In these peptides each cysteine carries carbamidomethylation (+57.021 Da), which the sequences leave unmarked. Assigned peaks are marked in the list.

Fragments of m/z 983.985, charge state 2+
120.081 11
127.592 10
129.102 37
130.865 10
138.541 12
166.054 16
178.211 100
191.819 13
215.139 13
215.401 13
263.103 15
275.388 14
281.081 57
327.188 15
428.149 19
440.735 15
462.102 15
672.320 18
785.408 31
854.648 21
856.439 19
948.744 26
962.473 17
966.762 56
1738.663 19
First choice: no reliable match
Precursor neutral mass: 1965.955 Da

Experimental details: Species of origin: Borreliella burgdorferi. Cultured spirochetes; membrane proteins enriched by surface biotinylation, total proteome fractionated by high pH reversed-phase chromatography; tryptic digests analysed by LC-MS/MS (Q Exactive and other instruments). Sample conditions: run type: fraction series; strain: B31-5A4; extract: total proteome, high pH reversed-phase fractionation; fraction: fraction 1.